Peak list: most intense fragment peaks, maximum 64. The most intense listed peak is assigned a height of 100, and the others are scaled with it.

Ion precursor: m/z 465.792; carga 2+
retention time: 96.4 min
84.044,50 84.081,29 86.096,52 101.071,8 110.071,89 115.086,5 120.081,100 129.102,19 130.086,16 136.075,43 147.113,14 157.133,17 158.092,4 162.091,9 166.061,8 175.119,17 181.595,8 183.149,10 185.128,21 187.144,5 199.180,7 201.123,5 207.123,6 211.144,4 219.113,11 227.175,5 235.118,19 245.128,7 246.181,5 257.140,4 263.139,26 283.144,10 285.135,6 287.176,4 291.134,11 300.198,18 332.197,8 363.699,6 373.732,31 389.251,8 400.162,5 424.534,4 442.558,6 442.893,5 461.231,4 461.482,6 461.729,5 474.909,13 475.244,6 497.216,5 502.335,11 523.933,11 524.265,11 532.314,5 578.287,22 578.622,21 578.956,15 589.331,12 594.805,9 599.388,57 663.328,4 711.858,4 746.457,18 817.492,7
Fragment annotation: y1 = 175.119, y3 = 389.251, y4 = 502.335, y5 = 599.388, y5^2 = 300.198, y6 = 746.457, y6^2 = 373.732, y7 = 817.492, b2 = 185.128, b3 = 332.197, y1-NH3 = 158.092, a2 = 157.133, Imm-L/I = 86.096, Imm-F = 120.081
Proposed peptides: {"LAFPLTIR": "almost certain"}
Calculated mass: 929.5698 Da | Intensity explained: 37% | Protein: Endothelial protein C receptor (PROCR, Q9UNN8) | Residues: 106-113 | Species: Homo sapiens | Measured neutral mass: 929.569 Da

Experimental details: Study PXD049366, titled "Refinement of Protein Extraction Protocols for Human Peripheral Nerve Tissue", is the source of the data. The material is from Homo sapiens. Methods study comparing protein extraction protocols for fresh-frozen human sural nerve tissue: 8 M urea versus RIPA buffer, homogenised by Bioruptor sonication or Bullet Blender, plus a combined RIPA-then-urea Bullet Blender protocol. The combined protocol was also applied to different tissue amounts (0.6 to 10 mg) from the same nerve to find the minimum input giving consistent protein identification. Experimental condition: material: sural nerve tissue, fresh frozen; extract: RIPA buffer then 8 M urea, Bullet Blender; dose: 10000 µg tissue. Protease: trypsin. Precursors were fragmented using HCD; instrument: Orbitrap Eclipse.